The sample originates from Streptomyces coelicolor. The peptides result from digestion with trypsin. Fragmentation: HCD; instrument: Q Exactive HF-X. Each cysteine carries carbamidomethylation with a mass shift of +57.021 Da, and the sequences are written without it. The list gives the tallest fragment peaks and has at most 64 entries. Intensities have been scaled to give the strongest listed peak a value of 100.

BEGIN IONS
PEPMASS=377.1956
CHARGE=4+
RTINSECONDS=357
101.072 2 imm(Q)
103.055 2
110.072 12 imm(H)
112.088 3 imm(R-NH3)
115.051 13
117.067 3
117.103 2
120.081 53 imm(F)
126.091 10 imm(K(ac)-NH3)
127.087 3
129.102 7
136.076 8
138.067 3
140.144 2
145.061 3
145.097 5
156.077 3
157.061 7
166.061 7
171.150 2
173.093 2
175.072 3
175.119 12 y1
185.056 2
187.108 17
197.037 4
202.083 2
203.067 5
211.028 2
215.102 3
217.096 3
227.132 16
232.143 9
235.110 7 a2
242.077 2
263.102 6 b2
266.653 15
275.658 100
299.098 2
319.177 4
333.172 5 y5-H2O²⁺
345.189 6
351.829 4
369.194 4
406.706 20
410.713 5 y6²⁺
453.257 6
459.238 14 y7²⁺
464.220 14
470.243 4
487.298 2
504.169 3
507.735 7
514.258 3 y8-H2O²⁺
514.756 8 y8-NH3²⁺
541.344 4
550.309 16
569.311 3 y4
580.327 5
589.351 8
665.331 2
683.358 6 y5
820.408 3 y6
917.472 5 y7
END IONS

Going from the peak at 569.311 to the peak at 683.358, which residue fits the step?
The match is asparagine (N): gap 114.047, residue mass 114.043.

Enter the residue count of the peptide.
12 residues in total.

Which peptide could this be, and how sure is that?
  FDVVQPHNHK(ac)SR | 99%

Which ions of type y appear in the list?
y1, y4, y5, y6 and y7.

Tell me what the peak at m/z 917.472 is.
The ion y7 accounts for m/z 917.472: the last 7 residues (PHNHKSR), charge 1+.